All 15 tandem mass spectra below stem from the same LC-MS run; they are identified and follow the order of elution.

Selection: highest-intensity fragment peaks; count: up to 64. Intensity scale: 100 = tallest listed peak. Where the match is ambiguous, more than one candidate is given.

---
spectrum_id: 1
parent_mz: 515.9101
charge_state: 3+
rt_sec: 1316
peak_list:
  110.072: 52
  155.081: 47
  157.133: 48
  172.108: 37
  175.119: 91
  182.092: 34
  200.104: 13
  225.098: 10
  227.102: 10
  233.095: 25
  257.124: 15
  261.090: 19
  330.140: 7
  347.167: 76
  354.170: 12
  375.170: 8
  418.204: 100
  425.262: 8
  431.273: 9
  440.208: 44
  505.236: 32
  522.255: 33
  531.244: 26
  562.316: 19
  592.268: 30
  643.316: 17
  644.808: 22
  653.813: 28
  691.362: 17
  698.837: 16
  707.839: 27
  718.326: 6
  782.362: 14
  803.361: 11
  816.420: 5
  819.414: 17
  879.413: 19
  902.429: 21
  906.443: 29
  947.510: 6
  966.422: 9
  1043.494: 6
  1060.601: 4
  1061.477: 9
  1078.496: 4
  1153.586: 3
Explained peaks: 175.119: y1 +R; 431.273: y3 +QK; 562.316: y4 +M; 691.362: y5 +E; 819.414: y6 +Q; 906.443: y7 +S; 1043.494: y8 +H; 522.255: y8++; 643.316: y10++ +EL; 707.839: y11++ +E; 261.090: b2 +ME; 698.837: y11-H2O++; 233.095: a2; 110.072: imm H
Best candidate: MEELHSQEMQKR
Assignment confidence: 99%
Runners-up: n/a
Mods: none; Elemental formula: C62H104N20O22S2; Theoretical neutral mass: 1544.7075 Da; Bond coverage: 9 of 11; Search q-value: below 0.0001; Protein: Splicing factor, proline- and glutamine-rich (Sfpq, Q8VIJ6)

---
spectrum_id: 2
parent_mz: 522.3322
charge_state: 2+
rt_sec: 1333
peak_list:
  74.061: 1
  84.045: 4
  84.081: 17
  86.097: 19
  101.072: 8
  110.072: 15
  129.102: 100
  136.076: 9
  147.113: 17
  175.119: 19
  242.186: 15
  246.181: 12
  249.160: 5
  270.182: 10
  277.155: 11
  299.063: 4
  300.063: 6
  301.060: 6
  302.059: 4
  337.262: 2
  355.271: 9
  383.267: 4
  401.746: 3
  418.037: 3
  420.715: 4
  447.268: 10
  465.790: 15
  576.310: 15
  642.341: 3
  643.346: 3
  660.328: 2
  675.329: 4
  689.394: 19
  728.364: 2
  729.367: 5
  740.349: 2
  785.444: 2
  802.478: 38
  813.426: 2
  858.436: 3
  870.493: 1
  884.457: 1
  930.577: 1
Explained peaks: 175.119: y1 +R; 447.268: y4 +GSK; 576.310: y5 +E; 689.394: y6 +I; 802.478: y7 +L; 401.746: y7++; 930.577: y8 +K; 465.790: y8++; 242.186: b2 +IK; 355.271: b3 +L; 785.444: y7-NH3; 337.262: b3-H2O; 84.045: imm E-H2O; 84.081: imm K-NH3; 86.097: imm L/I
Best candidate: IKLIEGSKR
Assignment confidence: 99%
Runners-up: n/a
Mods: none; Elemental formula: C46H86N14O13; Theoretical neutral mass: 1042.6499 Da; Bond coverage: 6 of 8; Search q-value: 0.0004; Protein: Serine/arginine-rich splicing factor 5 (Srsf5, O35326)

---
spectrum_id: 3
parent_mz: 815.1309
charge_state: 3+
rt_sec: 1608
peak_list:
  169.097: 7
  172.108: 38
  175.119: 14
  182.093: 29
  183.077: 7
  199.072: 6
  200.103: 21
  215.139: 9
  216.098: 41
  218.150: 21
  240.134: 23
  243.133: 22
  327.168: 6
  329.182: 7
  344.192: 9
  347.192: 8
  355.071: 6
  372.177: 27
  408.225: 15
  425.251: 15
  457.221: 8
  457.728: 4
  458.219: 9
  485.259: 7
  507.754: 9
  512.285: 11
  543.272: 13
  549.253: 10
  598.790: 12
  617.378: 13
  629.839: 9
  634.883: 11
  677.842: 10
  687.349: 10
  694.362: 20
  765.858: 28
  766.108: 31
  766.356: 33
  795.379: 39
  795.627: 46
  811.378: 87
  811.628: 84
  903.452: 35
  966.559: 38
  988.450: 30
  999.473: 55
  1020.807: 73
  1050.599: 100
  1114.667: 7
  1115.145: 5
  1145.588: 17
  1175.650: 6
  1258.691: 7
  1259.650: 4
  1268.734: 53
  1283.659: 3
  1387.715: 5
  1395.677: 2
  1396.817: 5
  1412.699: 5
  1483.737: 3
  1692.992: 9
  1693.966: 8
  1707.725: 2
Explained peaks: 175.119: y1 +R; 1114.667: y11; 1268.734: y13 +PG; 1396.817: y14 +K; 1692.992: y17 +PAQ; 966.559: y20++ +PAA; 1050.599: y22++ +PA; 216.098: b2 +SQ; 344.192: b3 +K; 512.285: b5 +PA; 1175.650: b12; 172.108: y3-NH3++; 199.072: b2-NH3; 327.168: b3-NH3; 240.134: internal-APA; 408.225: internal-PAPAA; 425.251: internal-QKPA
Best candidate: SQKPAPAAPAQKPGTSTAPVVVGKR
Assignment confidence: 90%
Runners-up: n/a
Mods: none; Elemental formula: C107H183N33O32; Theoretical neutral mass: 2442.3707 Da; Bond coverage: 8 of 24; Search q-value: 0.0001; Protein: Kinesin-like protein (Kifc1, A0A068BFR6)

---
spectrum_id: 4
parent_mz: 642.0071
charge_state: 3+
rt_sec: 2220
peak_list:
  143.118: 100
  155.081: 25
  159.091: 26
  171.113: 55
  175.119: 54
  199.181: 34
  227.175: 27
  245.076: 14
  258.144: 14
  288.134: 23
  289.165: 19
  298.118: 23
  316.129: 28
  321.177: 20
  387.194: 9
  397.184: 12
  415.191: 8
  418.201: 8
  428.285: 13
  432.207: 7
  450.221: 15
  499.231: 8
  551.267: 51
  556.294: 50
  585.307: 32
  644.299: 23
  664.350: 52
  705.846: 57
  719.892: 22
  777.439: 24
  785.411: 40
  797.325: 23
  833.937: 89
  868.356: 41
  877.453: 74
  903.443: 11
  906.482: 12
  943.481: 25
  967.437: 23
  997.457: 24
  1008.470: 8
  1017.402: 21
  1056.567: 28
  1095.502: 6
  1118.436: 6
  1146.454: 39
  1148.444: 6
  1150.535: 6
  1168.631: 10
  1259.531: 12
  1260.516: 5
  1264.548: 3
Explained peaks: 175.119: y1 +R; 1168.631: y10; 719.892: y12++ +NR; 785.411: y13++ +M; 833.937: y14++ +P; 556.294: y14+++; 877.453: y15++ +S; 585.307: y15+++; 171.113: b2 +GI; 258.144: b3 +S; 143.118: a2
Best candidate: GISPMNRPPLSDKNIER
Assignment confidence: 90%
Runners-up: n/a
Mods: none; Elemental formula: C81H138N26O26S; Theoretical neutral mass: 1922.9996 Da; Bond coverage: 6 of 16; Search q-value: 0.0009; Protein: UAP56-interacting factor (Fyttd1, Q91Z49)

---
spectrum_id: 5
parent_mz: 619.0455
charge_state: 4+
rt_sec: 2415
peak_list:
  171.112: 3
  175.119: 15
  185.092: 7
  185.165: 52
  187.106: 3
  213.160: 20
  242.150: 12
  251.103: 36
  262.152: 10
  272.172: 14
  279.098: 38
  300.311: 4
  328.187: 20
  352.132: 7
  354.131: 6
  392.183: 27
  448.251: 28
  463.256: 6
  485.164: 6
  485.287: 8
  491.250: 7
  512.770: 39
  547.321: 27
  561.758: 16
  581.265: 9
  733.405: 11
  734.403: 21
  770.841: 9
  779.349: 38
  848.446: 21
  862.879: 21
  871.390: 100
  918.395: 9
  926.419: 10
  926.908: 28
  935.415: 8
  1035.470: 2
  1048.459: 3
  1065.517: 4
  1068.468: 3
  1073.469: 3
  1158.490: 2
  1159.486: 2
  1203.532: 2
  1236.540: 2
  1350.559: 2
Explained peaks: 918.395: y8; 1203.532: y10 +RE; 779.349: y13++ +PQE; 871.390: y15++ +PS; 581.265: y15+++; 935.415: y16++ +Q; 213.160: b2 +VL; 328.187: b3 +D; 491.250: b4 +Y; 770.841: y13-NH3++; 862.879: y15-NH3++; 926.419: y16-H2O++; 926.908: y16-NH3++; 185.165: a2; 463.256: a4; 185.092: internal-PS; 242.150: internal-IQ; 251.103: internal-DY-CO; 279.098: internal-DY; 392.183: internal-LDY
Best candidate: VLDYIQPSPQEREHSGMNMNK
Assignment confidence: 90%
Runners-up: n/a
Mods: none; Elemental formula: C104H165N31O35S2; Theoretical neutral mass: 2472.1526 Da; Bond coverage: 8 of 20; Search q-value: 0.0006; Protein: RNA binding motif protein 6 (Rbm6, S4R1W5)

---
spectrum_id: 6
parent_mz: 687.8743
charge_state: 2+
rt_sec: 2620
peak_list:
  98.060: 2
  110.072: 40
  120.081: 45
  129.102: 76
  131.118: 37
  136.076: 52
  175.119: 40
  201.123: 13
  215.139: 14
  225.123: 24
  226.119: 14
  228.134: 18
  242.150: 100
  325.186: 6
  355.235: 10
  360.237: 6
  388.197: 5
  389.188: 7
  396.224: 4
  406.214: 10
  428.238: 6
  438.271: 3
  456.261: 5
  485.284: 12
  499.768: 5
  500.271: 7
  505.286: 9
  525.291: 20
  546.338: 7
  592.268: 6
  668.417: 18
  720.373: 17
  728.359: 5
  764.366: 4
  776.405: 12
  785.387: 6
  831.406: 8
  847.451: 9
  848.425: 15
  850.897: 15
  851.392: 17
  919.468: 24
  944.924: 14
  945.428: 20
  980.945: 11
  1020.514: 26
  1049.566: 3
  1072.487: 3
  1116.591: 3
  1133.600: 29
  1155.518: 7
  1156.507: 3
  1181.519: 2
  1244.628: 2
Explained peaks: 406.214: y3 +QMK; 505.286: y4 +V; 720.373: y6 +SQ; 848.425: y7 +Q; 919.468: y8 +A; 1020.514: y9 +T; 1133.600: y10 +L; 242.150: b2 +LQ; 355.235: b3 +L; 129.102: y1-H2O; 389.188: y3-NH3; 831.406: y7-NH3; 1244.628: y11-NH3; 225.123: b2-NH3; 438.271: b4-H2O
Best candidate: LQLTAQSQVQMK
Assignment confidence: 99%
Runners-up: n/a
Mods: none; Elemental formula: C58H103N17O19S; Theoretical neutral mass: 1373.7337 Da; Bond coverage: 7 of 11; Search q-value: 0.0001; Protein: Menin (Men1, O88559)

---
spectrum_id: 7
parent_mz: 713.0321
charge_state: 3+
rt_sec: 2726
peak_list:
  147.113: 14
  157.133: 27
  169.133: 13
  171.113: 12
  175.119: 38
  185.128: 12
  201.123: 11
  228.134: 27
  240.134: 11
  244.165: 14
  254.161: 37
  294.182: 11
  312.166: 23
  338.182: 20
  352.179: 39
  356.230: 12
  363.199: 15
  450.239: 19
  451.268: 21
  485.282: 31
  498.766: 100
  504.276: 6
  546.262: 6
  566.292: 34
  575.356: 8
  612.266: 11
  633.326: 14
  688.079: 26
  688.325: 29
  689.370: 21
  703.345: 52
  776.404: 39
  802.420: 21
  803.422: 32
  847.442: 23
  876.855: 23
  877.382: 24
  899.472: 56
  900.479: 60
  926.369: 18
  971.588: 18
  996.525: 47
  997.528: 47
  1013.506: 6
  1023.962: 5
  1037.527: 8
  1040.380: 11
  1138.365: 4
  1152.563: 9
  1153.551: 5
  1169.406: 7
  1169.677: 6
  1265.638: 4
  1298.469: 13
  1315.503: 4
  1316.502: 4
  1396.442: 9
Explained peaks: 147.113: y1 +K; 504.276: y5; 633.326: y6 +E; 803.422: y8 +AV; 1037.527: y10 +FS; 1152.563: y11 +D; 1265.638: y12 +L; 185.128: b2 +AI; 703.345: b14++; 157.133: a2
Best candidate: AIGSKDDGKLDFSAVENGSVK
Assignment confidence: 90%
Runners-up: n/a
Mods: none; Elemental formula: C91H149N25O34; Theoretical neutral mass: 2136.0699 Da; Bond coverage: 9 of 20; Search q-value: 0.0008; Protein: Serine/threonine-protein kinase VRK1 (Vrk1, Q80X41)

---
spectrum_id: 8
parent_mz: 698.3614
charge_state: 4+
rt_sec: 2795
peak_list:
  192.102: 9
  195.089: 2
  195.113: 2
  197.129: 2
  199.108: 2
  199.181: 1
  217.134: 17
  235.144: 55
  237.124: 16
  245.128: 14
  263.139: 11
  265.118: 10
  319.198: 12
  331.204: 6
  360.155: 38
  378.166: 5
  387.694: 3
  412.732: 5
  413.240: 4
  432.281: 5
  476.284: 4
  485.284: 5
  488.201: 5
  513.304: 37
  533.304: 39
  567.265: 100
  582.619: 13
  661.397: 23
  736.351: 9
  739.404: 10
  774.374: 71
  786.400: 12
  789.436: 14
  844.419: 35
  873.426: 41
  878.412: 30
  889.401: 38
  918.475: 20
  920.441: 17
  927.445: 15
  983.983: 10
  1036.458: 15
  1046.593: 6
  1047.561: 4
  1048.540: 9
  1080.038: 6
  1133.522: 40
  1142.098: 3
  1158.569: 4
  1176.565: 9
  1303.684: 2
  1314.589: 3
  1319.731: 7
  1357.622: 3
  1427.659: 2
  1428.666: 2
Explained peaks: 476.284: y4; 533.304: y5 +G; 661.397: y6 +K; 331.204: y6++; 412.732: y7++ +Y; 1319.731: y12; 739.404: y14++ +GT; 1176.565: b12; 736.351: b15++ +HGT; 927.445: b19++; 983.983: b20++ +L; 245.128: y2-NH3
Best candidate: AADGPSYRGSITHGTPADVLYKGTISR
Assignment confidence: 90%
Runners-up: n/a
Mods: none; Elemental formula: C121H192N36O40; Theoretical neutral mass: 2789.4097 Da; Bond coverage: 8 of 26; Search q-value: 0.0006; Protein: Nuclear receptor corepressor 2 (Ncor2, Q9WU42)
Likely interfering peptide: YVDEKDVAKPSEEEQKELDEITAK (4+), giving 263.139: b2; 319.198: y3; 378.166: b3; 432.281: y4; 789.436: y7; 918.475: y8; 920.441: b8

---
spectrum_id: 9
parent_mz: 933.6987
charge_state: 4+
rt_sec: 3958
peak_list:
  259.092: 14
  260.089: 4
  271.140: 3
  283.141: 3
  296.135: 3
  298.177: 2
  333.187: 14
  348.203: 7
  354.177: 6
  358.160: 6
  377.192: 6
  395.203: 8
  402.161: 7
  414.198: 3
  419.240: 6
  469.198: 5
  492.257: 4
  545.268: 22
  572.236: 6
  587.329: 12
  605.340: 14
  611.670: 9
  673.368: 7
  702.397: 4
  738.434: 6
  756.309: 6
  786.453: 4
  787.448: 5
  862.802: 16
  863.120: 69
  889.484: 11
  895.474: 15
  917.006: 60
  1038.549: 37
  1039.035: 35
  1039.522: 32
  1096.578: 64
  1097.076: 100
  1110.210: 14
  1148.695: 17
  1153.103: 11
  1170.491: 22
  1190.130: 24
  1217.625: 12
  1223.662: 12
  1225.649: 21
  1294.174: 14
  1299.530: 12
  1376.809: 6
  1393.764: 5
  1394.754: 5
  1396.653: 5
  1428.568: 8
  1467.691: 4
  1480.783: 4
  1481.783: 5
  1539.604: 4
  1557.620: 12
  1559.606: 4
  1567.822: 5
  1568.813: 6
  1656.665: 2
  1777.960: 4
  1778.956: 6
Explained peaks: 1148.695: y9; 1376.809: y11 +DL; 738.434: y12++ +V; 917.006: y15++ +PEM; 611.670: y15+++; 1038.549: y17++ +EN; 283.141: b4; 354.177: b5 +A; 469.198: b6 +D; 756.309: b9 +TGE; 1170.491: b13; 1299.530: b14 +E; 1428.568: b15 +E; 1557.620: b16 +E; 1656.665: b17 +V; 1539.604: b16-H2O; 358.160: internal-EVE; 572.236: internal-PEMVD
Best candidate: AGPGADTGEEGEVEEEVENPEMVDLPEKLKHQLR
Assignment confidence: 90%
Runners-up: n/a
Mods: none; Elemental formula: C157H251N43O60S; Theoretical neutral mass: 3730.7632 Da; Bond coverage: 13 of 33; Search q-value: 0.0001; Protein: Metastasis-associated protein MTA1 (Mta1, Q8K4B0)

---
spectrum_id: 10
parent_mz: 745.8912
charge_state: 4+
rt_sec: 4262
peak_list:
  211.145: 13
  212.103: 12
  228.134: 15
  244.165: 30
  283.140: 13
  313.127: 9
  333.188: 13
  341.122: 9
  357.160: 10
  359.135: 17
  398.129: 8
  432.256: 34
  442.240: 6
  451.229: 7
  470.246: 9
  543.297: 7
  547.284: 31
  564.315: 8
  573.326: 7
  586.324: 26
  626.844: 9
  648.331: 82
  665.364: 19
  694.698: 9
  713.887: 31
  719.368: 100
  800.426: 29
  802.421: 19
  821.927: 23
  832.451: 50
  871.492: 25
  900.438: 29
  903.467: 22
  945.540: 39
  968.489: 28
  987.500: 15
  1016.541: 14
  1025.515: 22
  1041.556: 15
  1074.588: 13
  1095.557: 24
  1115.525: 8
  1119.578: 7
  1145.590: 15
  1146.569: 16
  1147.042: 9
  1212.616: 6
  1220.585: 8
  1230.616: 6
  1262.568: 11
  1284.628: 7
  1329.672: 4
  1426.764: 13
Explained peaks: 564.315: y4; 665.364: y5 +T; 333.188: y5++; 802.421: y6 +H; 903.467: y7 +T; 1016.541: y8 +I; 1145.590: y9 +E; 1426.764: y12 +PAL; 713.887: y12++; 1041.556: y18++; 694.698: y18+++; 543.297: b4; 547.284: y4-NH3; 648.331: y5-NH3; 719.368: b12-H2O++
Best candidate: KDIWVQEPESKDVPALEITHTFLER
Assignment confidence: 90%
Runners-up: n/a
Mods: none; Elemental formula: C135H210N34O42; Theoretical neutral mass: 2979.5342 Da; Bond coverage: 9 of 24; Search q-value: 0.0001; Protein: Amine oxidase [flavin-containing] A (Maoa, Q64133)

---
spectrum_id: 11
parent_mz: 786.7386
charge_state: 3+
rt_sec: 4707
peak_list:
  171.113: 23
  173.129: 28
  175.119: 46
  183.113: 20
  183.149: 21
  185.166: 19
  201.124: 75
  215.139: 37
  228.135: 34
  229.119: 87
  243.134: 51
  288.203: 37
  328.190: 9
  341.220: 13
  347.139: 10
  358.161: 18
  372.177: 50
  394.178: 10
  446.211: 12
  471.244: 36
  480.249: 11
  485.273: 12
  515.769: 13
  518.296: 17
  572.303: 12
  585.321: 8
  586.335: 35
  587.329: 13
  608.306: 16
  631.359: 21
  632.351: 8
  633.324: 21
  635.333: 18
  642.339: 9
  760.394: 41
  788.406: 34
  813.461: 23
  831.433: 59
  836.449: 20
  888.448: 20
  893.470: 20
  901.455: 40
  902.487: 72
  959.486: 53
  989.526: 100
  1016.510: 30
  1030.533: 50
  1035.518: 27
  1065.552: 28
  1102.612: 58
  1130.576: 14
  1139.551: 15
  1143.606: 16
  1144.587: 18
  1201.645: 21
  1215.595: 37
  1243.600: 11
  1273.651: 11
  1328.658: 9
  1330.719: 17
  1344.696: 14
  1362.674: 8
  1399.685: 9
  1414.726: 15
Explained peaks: 631.359: y5; 760.394: y6 +E; 831.433: y7 +A; 959.486: y8 +Q; 480.249: y8++; 1030.533: y9 +A; 515.769: y9++; 1143.606: y10 +I; 572.303: y10++; 1414.726: y13 +AAE; 1065.552: y19++; 229.119: b2 +VE; 328.190: b3 +V; 1215.595: b11; 608.306: b11++; 1328.658: b12 +I; 471.244: y8-H2O++; 201.124: a2
Best candidate: VEVDMEKIAAEIAQAEEQARK
Assignment confidence: 90%
Runners-up: n/a
Mods: none; Elemental formula: C99H168N28O36S; Theoretical neutral mass: 2357.1897 Da; Bond coverage: 9 of 20; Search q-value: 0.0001; Protein: SWI/SNF-related matrix-associated actin-dependent regulator of chromatin subfamily E member 1 (Smarce1, O54941)
Likely interfering peptide: IEEVLSGVLDTELR (2+), giving 175.119: y1; 243.134: b2; 288.203: y2; 372.177: b3; 518.296: y4; 633.324: y5; 989.526: y9; 1102.612: y10; 1330.719: y12

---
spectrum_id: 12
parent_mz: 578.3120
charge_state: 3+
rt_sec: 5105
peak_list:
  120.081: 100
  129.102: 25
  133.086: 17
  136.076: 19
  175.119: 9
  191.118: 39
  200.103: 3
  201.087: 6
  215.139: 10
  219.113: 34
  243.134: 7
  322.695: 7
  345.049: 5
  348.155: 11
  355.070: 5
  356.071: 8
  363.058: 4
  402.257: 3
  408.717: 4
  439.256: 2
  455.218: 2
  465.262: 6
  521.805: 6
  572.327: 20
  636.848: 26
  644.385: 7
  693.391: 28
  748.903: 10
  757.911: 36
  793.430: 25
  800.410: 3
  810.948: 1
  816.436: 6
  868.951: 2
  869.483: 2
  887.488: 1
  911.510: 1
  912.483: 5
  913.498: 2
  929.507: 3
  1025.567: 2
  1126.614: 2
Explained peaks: 175.119: y1 +R; 402.257: y3 +RA; 644.385: y5 +IE; 322.695: y5++; 816.436: y7 +GD; 408.717: y7++; 929.507: y8 +L; 465.262: y8++; 521.805: y9++ +I; 572.327: y10++ +T; 636.848: y11++ +E; 693.391: y12++ +L; 757.911: y13++ +E; 793.430: y14++ +A; 219.113: b2 +FA; 348.155: b3 +E; 911.510: y8-H2O; 912.483: y8-NH3; 1025.567: y9-NH3; 1126.614: y10-NH3; 748.903: y13-H2O++; 191.118: a2; 201.087: internal-AE; 215.139: internal-TI; 243.134: internal-EL; 120.081: imm F
Best candidate: FAELETILGDIERAR
Assignment confidence: 99%
Runners-up: n/a
Mods: none; Elemental formula: C76H125N21O25; Theoretical neutral mass: 1731.9155 Da; Bond coverage: 11 of 14; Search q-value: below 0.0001; Protein: Crooked neck-like protein 1 (Crnkl1, P63154)

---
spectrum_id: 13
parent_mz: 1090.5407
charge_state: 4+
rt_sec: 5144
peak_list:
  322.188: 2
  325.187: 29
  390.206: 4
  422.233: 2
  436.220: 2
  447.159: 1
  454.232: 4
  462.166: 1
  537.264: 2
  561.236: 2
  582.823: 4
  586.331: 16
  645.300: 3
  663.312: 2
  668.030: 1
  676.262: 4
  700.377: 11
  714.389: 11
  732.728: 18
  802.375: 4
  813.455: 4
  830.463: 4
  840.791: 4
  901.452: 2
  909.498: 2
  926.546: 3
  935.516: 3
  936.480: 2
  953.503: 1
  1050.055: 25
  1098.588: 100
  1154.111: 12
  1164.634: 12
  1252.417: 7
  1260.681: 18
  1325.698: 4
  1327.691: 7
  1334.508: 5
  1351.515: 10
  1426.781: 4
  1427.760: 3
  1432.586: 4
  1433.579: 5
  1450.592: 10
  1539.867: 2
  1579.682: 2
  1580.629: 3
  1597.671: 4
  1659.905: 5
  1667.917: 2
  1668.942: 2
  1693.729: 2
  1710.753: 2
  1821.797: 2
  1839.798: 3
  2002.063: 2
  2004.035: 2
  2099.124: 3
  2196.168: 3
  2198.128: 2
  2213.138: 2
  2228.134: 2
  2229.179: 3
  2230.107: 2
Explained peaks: 1164.634: y10; 582.823: y10++; 1659.905: y15; 830.463: y15++; 909.498: y17++ +SA; 2002.063: y19 +PS; 668.030: y19+++; 2099.124: y20 +P; 1050.055: y20++; 700.377: y20+++; 2196.168: y21 +P; 1098.588: y21++; 732.728: y21+++; 1260.681: y24++ +PVQ; 840.791: y24+++; 663.312: b6; 1450.592: b13; 1597.671: b14 +F; 1710.753: b15 +I; 1839.798: b16 +E; 1154.111: y22-NH3++; 645.300: b6-H2O; 1334.508: b12-NH3; 1432.586: b13-H2O; 1433.579: b13-NH3; 1580.629: b14-NH3; 1693.729: b15-NH3; 1821.797: b16-H2O; 325.187: internal-PVQ; 390.206: internal-FIE; 454.232: internal-EPVQ; 537.264: internal-PPPSSA
Best candidate: FQNSSVEDDDDVVFIEPVQPPPSSAPLVADQRPITFTSSK
Assignment confidence: 90%
Runners-up: n/a
Mods: none; Elemental formula: C193H296N48O67; Theoretical neutral mass: 4358.1230 Da; Bond coverage: 11 of 39; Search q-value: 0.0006; Protein: Zinc finger MYM-type protein 2 (Zmym2, Q9CU65)

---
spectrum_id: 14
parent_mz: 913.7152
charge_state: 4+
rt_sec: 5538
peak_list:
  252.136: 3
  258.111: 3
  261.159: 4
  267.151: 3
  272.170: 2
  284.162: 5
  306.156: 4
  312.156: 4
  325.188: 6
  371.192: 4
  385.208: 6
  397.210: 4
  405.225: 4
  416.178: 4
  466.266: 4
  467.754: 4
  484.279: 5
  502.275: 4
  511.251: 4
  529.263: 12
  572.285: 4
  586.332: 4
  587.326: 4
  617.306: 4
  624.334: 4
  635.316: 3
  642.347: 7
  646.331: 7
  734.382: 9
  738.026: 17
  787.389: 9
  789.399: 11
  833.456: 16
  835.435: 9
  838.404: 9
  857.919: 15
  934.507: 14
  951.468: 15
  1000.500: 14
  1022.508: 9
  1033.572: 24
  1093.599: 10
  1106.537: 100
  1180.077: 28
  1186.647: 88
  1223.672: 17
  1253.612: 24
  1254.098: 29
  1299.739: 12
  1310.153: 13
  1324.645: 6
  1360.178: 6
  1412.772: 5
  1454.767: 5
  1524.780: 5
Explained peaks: 789.399: y13++; 857.919: y14++ +H; 572.285: y14+++; 1000.500: y16++ +VW; 1106.537: y18++ +PD; 738.026: y18+++; 1180.077: y19++ +F; 1253.612: y20++ +F; 1310.153: y21++ +L; 734.382: b7; 835.435: b8 +T; 934.507: b9 +V; 467.754: b9++; 1033.572: b10 +V; 587.326: b6-H2O; 261.159: internal-LF; 306.156: internal-PAH; 312.156: internal-PDV; 405.225: internal-VPAH; 635.316: internal-PAHVET
Best candidate: TVPAHVETVVLFFPDVWHCLPTRSEWETLSR
Assignment confidence: 90%
Runners-up: n/a
Mods: none; Elemental formula: C169H251N43O46S; Theoretical neutral mass: 3650.8344 Da; Bond coverage: 10 of 30; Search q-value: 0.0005; Protein: Cell division cycle and apoptosis regulator protein 1 (Ccar1, Q8CH18)

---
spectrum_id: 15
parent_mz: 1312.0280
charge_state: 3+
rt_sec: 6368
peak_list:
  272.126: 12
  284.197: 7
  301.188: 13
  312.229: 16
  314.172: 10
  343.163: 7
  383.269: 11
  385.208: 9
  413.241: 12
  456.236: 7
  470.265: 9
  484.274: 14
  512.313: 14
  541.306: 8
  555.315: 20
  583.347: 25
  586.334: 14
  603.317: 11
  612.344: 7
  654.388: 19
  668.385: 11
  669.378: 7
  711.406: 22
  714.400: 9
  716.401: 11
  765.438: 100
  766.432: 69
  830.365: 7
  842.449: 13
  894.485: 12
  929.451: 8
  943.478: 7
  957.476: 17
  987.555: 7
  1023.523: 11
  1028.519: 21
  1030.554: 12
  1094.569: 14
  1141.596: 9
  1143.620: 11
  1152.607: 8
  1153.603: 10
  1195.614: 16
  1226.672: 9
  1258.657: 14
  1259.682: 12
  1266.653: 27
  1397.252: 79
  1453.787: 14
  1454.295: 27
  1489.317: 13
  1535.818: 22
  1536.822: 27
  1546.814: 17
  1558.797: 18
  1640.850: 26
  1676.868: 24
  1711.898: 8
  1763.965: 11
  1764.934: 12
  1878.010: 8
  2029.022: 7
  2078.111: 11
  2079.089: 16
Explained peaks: 668.385: y6; 765.438: y7 +P; 894.485: y8 +E; 1023.523: y9 +E; 1094.569: y10 +A; 1195.614: y11 +T; 1266.653: y12 +A; 1535.818: y15 +AVV; 1763.965: y17 +LD; 2078.111: y20 +SNL; 1397.252: y27++; 1453.787: y28++ +L; 1489.317: y29++ +A; 1546.814: y30++ +D; 1640.850: y32++ +GM; 1711.898: y34++ +AA; 312.229: b3 +VVL; 383.269: b4 +A; 512.313: b5 +E; 583.347: b6 +A; 654.388: b7 +A; 711.406: b8 +G; 842.449: b9 +M; 957.476: b10 +D; 1028.519: b11 +A; 1141.596: b12 +L; 1030.554: y20-H2O++; 1143.620: y22-H2O++; 272.126: internal-AEA; 284.197: internal-VLA; 314.172: internal-LAE; 343.163: internal-AEAA; 385.208: internal-LAEA; 413.241: internal-VLAE; 603.317: internal-PSSAFL; 1454.295: y28++ 13C; 1536.822: y15 13C
Best candidate: VVLAEAAGMDALPSSAFLLSNLLDAVVATAEEPPPKNGR
Assignment confidence: 99%
Runners-up: n/a
Mods: none; Elemental formula: C174H285N45O56S; Theoretical neutral mass: 3933.0558 Da; Bond coverage: 20 of 38; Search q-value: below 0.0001; Protein: E3 ubiquitin-protein ligase TRIM71 (Trim71, Q1PSW8)

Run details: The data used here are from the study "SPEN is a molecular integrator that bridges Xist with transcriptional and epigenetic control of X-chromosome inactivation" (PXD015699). The sample under study is from Mus musculus. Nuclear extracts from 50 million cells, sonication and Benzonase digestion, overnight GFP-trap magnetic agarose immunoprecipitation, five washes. Sample details: material: nuclear extract; extract: GFP-trap immunoprecipitate. Digestion was done with trypsin. Which instrument and fragmentation? Q Exactive HF-X and HCD.